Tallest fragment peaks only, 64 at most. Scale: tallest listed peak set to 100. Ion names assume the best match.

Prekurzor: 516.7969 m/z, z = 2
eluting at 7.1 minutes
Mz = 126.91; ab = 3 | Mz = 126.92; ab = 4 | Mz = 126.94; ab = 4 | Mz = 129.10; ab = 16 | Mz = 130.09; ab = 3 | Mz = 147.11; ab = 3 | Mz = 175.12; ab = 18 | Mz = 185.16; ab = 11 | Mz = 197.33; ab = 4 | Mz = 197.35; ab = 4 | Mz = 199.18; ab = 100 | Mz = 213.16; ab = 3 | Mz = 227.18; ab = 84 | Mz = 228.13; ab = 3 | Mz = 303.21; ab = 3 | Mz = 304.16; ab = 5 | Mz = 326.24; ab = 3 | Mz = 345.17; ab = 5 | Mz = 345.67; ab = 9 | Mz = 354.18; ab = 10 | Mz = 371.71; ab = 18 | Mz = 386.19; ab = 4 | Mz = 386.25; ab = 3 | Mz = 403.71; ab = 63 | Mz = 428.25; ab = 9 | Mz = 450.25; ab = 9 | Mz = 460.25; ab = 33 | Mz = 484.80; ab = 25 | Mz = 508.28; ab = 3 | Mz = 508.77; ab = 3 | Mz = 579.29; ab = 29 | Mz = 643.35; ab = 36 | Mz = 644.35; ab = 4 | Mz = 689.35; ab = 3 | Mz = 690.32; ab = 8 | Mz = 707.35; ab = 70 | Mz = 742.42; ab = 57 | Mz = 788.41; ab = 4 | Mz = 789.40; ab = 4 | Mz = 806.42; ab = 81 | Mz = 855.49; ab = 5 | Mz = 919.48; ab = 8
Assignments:
y1 175.12
internal-LV-CO 185.16
a2 199.18
internal-LV 213.16
b2 227.18
internal-VQ 228.13
y2 303.21
b3 326.24
y5-H2O 2+ 345.17
y5-NH3 2+ 345.67
y5 2+ 354.18
y6-CH4SO 2+ 371.71
y3-CH4SO 386.25
y6 2+ 403.71
y7-CH4SO 2+ 428.25
y3 450.25
y7 2+ 460.25
parent-CH4SO 2+ 484.80
parent-NH3 2+ 508.28
y4 579.29
y5-CH4SO 643.35
y5-H2O 689.35
y5-NH3 690.32
y5 707.35
y6-CH4SO 742.42
y6-H2O 788.41
y6-NH3 789.40
y6 806.42
Candidates, best first:
- LLVQEM[Oxidation]KR	firm, 99%
PTMs: oxidation on M6
Molecular formula: C44H81N13O13S
Precursor error: -0.5 ppm
Explained intensity: 91%
Bonds covered: 7 of 7
Protein: Costars family protein ABRACL (Abracl, A0A2B4RN04)
Species: Stylophora pistillata
Precursor neutral mass: 1031.579 Da
Order not fixed by the main ion series: none

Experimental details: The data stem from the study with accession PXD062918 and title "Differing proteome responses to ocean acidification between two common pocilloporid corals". In terms of species, the sample is from Stylophora pistillata. The sample: material: whole body tissue; treatment: seawater pCO2 ~940 ppm; time: 62 days; medium: seawater at 28 C; method: Q Exactive HF, label-free. Digestion protease: trypsin. Fragmentation mode: HCD.